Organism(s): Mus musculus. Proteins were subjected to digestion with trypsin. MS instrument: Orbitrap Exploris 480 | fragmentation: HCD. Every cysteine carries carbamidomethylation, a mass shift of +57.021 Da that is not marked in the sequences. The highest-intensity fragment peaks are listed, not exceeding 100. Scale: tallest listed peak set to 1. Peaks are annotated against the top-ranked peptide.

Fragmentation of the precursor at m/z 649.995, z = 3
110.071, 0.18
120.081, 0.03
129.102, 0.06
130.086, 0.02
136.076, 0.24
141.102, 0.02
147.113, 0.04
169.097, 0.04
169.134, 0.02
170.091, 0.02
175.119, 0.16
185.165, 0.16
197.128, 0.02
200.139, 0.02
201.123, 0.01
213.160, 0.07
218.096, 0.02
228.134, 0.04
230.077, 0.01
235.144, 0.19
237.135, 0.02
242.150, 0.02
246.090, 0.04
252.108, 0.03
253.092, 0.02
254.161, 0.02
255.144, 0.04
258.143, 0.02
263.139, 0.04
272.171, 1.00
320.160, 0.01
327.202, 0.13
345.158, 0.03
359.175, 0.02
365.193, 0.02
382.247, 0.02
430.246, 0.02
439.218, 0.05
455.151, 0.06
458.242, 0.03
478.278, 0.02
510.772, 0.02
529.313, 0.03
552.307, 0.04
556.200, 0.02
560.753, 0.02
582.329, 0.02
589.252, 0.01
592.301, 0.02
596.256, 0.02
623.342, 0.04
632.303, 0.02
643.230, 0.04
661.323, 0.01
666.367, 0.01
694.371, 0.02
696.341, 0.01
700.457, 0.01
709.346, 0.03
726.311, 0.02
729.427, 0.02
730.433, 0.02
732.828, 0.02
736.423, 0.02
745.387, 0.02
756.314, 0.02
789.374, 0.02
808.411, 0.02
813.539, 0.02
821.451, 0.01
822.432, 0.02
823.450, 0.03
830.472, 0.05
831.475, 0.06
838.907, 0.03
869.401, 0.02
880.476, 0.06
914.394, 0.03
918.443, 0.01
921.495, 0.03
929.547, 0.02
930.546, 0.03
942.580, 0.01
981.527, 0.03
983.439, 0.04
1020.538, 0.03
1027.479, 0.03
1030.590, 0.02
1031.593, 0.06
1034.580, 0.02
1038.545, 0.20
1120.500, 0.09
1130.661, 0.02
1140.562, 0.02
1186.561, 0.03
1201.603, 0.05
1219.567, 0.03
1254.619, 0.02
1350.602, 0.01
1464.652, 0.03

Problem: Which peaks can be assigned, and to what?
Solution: 175.119 -> y1 +R, 272.171 -> y2 +P, 589.252 -> y5 +DSD, 726.311 -> y6 +H, 914.394 -> y8 +ST, 1027.479 -> y9 +L, 1140.562 -> y10 +L, 696.341 -> y12++ +HN, 213.160 -> b2 +VI, 327.202 -> b3 +N, 458.242 -> b4 +M, 694.371 -> b6 +VH, 808.411 -> b7 +N, 921.495 -> b8 +L, 1034.580 -> b9 +L, 838.907 -> b15++, 254.161 -> y2-H2O, 255.144 -> y2-NH3, 552.307 -> b10-H2O++, 185.165 -> a2, 430.246 -> a4, 200.139 -> int IN-CO, 201.123 -> int LS, 218.096 -> int NM-CO, 228.134 -> int IN, 237.135 -> int VH, 246.090 -> int NM, 252.108 -> int HN, 253.092 -> int HD, 345.158 -> int NMV, 359.175 -> int INM, 365.193 -> int HNL, 455.151 -> int HDSD, 478.278 -> int HNLL, 110.071 -> imm. H

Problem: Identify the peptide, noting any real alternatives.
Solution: VINMVHNLLSTHDSDPR
Estimated probability: 0.99

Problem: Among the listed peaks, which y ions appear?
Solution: y1, y2, y5, y6, y8, y9, y10 and y12.

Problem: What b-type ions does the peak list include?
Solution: b2, b3, b4, b6, b7, b8, b9 and b15.

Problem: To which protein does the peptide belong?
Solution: Dedicator of cytokinesis protein 7 (Dock7, Q8R1A4), residues 1211 to 1227.